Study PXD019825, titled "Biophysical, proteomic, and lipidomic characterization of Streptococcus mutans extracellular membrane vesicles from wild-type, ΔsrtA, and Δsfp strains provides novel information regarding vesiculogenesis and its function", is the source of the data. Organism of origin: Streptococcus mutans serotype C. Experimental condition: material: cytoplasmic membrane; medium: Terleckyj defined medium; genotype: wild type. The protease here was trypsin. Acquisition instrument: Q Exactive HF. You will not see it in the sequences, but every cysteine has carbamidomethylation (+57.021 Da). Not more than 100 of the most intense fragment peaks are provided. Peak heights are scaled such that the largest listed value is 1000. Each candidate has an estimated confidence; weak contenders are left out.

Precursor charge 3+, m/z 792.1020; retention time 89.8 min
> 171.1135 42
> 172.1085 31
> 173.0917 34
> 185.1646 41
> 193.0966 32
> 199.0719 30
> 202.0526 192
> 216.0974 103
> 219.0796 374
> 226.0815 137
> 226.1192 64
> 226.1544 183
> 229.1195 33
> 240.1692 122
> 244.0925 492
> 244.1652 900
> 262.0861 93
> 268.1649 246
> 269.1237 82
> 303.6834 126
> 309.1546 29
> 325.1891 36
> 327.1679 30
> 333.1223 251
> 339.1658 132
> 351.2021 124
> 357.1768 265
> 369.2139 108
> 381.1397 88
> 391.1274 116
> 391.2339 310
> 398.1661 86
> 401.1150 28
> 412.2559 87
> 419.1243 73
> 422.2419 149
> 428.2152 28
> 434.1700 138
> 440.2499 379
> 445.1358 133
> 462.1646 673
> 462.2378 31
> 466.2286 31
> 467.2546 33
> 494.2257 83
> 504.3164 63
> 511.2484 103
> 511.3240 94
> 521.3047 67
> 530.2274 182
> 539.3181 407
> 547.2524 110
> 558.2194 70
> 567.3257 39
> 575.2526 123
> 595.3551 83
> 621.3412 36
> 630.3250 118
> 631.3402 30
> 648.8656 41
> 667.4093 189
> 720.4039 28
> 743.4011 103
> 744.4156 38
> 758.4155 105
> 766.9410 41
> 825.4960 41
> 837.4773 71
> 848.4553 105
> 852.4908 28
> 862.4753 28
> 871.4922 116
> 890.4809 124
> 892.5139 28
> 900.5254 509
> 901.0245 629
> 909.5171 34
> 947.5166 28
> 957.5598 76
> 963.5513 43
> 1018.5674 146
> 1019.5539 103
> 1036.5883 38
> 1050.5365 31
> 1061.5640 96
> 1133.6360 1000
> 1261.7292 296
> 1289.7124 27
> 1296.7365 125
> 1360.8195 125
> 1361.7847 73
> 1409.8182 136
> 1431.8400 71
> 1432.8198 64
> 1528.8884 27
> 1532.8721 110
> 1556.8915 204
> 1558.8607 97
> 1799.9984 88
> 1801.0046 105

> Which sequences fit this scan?
  AM(+15.99)NEIPGITAVKPQAGLYIFPK (confidence 0.99)

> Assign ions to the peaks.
[(1133.6360, "y10"), (244.1652, "y2"), (462.1646, "b4"), (901.0245, "y17++ 13C"), (900.5254, "y17++"), (539.3181, "int. PGITAV"), (440.2499, "int. PGITA"), (219.0796, "b2"), (391.2339, "y3"), (1261.7292, "y11"), (357.1768, "int. NEI"), (333.1223, "b3"), (268.1649, "int. IPG"), (226.1544, "y2-H2O"), (434.1700, "a4"), (445.1358, "b4-NH3"), (339.1658, "int. NEI-H2O"), (1360.8195, "y12"), (575.2526, "b5"), (630.3250, "int. PQAGLY"), (391.1274, "int. M(+15.99)NE"), (1532.8721, "y14"), (547.2524, "a5"), (369.2139, "int. PGIT"), (511.2484, "b5-CH4SO"), (1019.5539, "y9-NH3"), (398.1661, "b4-CH4SO"), (269.1237, "b3-CH4SO"), (1431.8400, "y13"), (837.4773, "y7"), (558.2194, "b5-NH3"), (504.3164, "y4"), (766.9410, "y14++"), (567.3257, "y10++"), (1036.5883, "y9"), (621.3412, "b12++")]

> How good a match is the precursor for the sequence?
The mass error is +3.2 ppm, as the calculated m/z is 792.0995.

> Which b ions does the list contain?
b2, b3, b4, b5 and b12.